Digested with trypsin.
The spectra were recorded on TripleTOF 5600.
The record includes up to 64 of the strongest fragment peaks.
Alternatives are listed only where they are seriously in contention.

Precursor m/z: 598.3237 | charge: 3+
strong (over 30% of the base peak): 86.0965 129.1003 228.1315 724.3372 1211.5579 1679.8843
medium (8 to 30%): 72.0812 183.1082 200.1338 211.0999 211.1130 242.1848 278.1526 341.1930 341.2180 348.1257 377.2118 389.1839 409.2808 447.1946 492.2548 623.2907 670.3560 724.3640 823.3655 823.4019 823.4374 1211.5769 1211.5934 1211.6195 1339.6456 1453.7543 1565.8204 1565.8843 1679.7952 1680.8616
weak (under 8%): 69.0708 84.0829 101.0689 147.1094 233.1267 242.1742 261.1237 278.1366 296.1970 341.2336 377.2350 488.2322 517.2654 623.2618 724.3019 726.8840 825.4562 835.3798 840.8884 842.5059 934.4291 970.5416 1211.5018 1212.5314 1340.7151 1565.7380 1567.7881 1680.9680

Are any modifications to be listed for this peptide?
No, there is none to report.

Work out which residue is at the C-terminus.
It is lysine (K).

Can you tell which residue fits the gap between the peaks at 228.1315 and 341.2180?
Observed 113.0865, residue mass 113.0841, matched to leucine or isoleucine (L/I).

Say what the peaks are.
147.1094 y1 | 278.1526 y2 | 377.2118 y3 | 492.2548 y4 | 623.2907 y5 | 724.3372 y6 | 823.4019 y7 | 1211.5769 y10 | 1339.6456 y11 | 670.3560 y11(2+) | 726.8840 y12(2+) | 1565.8204 y13 | 1679.8843 y14 | 228.1315 b2 | 341.2180 b3 | 842.5059 b7 | 970.5416 b8 | 129.1003 y1-H2O | 261.1237 y2-NH3 | 934.4291 y8-NH3 | 211.1130 b2-NH3 | 825.4562 b7-NH3 | 200.1338 a2 | 242.1848 internal LK | 348.1257 internal TMD | 389.1839 internal PYQ | 447.1946 internal VTMD | 72.0812 Imm-V | 84.0829 Imm-K-NH3 | 86.0965 Imm-L/I | 101.0689 Imm-Q | 1680.8616 y14+i

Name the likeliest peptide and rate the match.
INLLKPYQVTMDVMK (confidence 0.99)

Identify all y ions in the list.
y1, y2, y3, y4, y5, y6, y7, y10, y11, y12, y13 and y14.

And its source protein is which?
Ornithine carbamoyltransferase (arcB, A5VIM0, Limosilactobacillus reuteri), residues 248 to 262.

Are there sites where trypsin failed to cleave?
Zero.